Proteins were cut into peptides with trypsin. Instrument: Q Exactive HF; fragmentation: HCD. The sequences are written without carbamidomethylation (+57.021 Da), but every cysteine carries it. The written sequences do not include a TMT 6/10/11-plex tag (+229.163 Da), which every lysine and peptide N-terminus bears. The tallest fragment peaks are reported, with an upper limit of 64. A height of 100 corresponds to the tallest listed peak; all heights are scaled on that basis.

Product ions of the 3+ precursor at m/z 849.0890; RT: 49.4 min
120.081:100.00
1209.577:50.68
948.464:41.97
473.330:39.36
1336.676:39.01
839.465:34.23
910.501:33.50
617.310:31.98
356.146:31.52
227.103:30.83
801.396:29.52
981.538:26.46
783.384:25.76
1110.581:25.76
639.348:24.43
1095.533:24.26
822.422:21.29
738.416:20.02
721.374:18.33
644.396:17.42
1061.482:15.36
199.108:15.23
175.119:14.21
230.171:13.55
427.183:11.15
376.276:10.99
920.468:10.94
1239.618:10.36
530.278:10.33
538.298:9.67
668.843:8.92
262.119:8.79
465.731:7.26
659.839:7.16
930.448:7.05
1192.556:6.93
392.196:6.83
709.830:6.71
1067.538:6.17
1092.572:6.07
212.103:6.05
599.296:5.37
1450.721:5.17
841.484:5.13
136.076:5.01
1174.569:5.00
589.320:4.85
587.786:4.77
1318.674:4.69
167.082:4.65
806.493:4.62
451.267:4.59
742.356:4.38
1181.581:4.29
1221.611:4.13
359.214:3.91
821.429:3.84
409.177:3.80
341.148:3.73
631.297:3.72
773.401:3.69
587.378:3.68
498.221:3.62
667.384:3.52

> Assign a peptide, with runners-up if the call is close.
EGNSPSFFNPEEAATVTSYLR [firm]

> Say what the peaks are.
mz,ion
120.081,immonium F
136.076,immonium Y
175.119,y1
199.108,int PE-CO
212.103,int NP
227.103,int PE
230.171,whole tag
262.119,int FN
341.148,int NPE
356.146,int PEE
359.214,b1
427.183,int PEEA
451.267,y3
498.221,int PEEAA
530.278,b3
538.298,y4
599.296,b4-H2O
617.310,b4
639.348,y5
659.839,y12-H2O²⁺
668.843,y12²⁺
738.416,y6
773.401,a6
783.384,b6-H2O
801.396,b6
839.465,y7
910.501,y8
920.468,a7
930.448,b7-H2O
948.464,b7
981.538,y9
1067.538,a8
1092.572,y10-H2O
1095.533,b8
1110.581,y10
1181.581,a9
1192.556,b9-NH3
1209.577,b9
1221.611,y11-H2O
1239.618,y11
1318.674,y12-H2O
1336.676,y12
1450.721,y13

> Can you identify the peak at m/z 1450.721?
m/z 1450.721 represents y13, namely the last 13 residues (NPEEAATVTSYLR), charge 1+.

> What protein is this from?
RNA helicase (Mov10, A6K3P8), residues 789 to 809.

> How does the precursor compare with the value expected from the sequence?
Theoretical m/z = 849.0851, thus error = +4.6 ppm.

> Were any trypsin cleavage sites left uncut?
It has none.